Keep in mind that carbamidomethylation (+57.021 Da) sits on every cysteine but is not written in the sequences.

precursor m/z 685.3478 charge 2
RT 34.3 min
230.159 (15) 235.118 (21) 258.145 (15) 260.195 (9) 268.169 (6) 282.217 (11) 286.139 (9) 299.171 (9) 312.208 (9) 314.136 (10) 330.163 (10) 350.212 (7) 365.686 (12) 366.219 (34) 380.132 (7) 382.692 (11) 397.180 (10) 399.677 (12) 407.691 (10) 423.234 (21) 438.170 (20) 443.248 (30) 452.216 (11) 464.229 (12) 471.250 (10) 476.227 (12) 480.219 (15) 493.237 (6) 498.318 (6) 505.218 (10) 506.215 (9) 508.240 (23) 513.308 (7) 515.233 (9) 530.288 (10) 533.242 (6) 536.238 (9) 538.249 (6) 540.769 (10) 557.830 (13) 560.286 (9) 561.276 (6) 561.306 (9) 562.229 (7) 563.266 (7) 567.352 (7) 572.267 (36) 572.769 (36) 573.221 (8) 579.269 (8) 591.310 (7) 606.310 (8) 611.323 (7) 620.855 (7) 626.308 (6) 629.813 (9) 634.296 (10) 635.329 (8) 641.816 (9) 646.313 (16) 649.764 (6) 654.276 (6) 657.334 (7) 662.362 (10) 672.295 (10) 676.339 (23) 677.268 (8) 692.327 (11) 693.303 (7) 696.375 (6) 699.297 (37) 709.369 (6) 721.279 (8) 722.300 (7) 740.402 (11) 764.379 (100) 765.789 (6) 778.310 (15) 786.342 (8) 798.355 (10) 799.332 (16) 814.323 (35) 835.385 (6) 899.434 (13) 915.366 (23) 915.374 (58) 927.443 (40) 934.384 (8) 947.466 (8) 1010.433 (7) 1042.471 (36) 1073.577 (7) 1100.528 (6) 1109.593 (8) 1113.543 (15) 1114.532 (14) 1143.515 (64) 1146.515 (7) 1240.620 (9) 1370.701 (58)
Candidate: ILTDYGFHGHPL (confidence 0.99)
Modified residues: none
Molecular formula: C65H92N16O17
Calculated mass: 1368.6826 Da
Mass error: -1.2 ppm
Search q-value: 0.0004
From protein: NADH-quinone oxidoreductase subunit C (nuoC, Q9A6X2)
Labelled peaks:
  330.163 int LTD
  382.692 y7++
  423.234 y4+
  443.248 b4+
  464.229 y8++
  505.218 int YGFH
  560.286 y5+
  572.267 y10++
  572.769 y10++ 13C
  606.310 b5+
  676.339 prec-H2O++
  764.379 y7+
  927.443 y8+
  947.466 b8+
  1042.471 y9+
  1143.515 y10+

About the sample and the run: Sampled organism(s): Caulobacter vibrioides NA1000. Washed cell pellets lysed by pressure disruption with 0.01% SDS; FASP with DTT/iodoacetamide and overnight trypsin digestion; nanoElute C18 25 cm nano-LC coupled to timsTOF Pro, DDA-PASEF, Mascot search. Experimental condition: strain: NA1000; material: whole cells. Protease for the digest: trypsin. The instrument used was timsTOF Pro.